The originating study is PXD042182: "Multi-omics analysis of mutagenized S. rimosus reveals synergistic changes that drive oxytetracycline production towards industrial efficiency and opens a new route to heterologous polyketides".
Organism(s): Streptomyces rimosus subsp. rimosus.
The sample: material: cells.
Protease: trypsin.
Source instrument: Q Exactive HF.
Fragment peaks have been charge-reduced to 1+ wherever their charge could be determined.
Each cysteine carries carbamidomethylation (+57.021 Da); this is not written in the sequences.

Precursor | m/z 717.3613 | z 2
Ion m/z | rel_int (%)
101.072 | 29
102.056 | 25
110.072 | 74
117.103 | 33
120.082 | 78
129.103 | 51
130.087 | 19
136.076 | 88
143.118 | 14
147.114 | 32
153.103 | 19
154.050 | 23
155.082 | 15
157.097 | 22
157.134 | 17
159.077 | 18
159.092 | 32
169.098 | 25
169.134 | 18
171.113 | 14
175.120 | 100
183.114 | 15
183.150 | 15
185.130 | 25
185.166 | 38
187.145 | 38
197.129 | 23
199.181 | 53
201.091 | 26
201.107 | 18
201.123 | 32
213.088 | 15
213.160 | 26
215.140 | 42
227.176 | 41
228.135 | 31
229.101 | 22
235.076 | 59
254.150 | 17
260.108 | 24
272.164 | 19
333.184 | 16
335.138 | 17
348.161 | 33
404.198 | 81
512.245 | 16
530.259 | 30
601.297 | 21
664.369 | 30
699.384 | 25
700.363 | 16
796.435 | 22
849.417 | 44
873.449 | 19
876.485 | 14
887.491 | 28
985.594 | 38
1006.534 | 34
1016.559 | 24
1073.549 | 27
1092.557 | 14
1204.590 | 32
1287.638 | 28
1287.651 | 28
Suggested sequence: SM(ox)LAAALDQLPCK (0.90)
Molecular formula: C60H104N16O20S2
Calculated mass: 1432.7054 Da
Mass error: +1.8 ppm
Backbone bonds with an ion: 5 of 12
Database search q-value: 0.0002
Organism: Streptomyces rimosus
Measured neutral mass: 1432.708 Da
Order not fixed by the main ion series: S1-M2, L7-L10, P11-C12
Ion assignments: 101.072 (immonium Q), 129.103 (y1-H2O), 130.087 (y1-NH3), 147.114 (y1), 235.076 (b2), 348.161 (b3), 404.198 (y3), 873.449 (y7)